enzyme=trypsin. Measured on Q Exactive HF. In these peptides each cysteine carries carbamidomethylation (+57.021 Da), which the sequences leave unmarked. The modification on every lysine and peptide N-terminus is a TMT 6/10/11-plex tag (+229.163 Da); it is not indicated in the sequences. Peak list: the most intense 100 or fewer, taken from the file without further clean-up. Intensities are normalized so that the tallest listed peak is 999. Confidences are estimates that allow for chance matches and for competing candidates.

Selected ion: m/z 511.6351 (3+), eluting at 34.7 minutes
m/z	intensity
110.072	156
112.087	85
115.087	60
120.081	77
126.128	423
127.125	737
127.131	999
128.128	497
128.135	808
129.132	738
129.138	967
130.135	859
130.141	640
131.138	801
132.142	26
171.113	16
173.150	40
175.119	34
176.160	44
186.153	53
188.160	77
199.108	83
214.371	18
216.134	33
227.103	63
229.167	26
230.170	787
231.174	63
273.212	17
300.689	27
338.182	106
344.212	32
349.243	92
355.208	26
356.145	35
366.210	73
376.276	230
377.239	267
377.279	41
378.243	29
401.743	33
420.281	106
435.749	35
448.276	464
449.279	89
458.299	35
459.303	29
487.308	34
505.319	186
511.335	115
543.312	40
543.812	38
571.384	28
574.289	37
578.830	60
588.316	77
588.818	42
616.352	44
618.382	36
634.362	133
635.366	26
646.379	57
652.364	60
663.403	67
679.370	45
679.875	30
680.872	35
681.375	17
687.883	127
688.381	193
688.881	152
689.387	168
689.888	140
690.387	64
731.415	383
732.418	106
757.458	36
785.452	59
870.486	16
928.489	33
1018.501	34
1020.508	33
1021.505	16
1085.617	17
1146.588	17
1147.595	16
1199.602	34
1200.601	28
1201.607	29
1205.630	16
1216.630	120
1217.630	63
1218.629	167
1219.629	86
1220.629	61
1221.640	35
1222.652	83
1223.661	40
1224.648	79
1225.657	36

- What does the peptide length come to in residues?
  9 residues.

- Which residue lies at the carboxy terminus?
  Lysine, written K.

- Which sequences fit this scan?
  FAPTRPEEK
Match confidence: high, 99%

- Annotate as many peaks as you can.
  y(1) = 376.276; y(2) = 505.319; y(3) = 634.362; y(4) = 731.415; y(4)(2+) = 366.210; y(7) = 1085.617; y(7)(2+) = 543.312; y(8)(2+) = 578.830; b(1) = 377.239; b(2) = 448.276; b(4) = 646.379; b(5)(2+) = 401.743; y(2)-H2O = 487.308; y(3)-H2O = 616.352; y(5)-NH3 = 870.486; y(5)-NH3(2+) = 435.749; b(5)-NH3 = 785.452; a(1) = 349.243; a(2) = 420.281; a(4) = 618.382; PT-CO internal = 171.113; PT internal = 199.108; PE internal = 227.103; PTR internal = 355.208; PEE internal = 356.145; Imm-R-NH3 = 112.087; Imm-F = 120.081; whole tag = 230.170; tag reporter = 126.128; tag reporter = 127.125; tag reporter = 127.131; tag reporter = 128.128; tag reporter = 128.135; tag reporter = 129.132; tag reporter = 129.138; tag reporter = 130.135; tag reporter = 130.141; tag reporter = 131.138; tag reporter M+1 = 132.142; whole tag M+1 = 231.174; y(1) M+1 = 377.279; b(1) M+1 = 378.243; b(2) M+1 = 449.279; y(7)(2+) M+1 = 543.812; y(3) M+1 = 635.366; y(4) M+1 = 732.418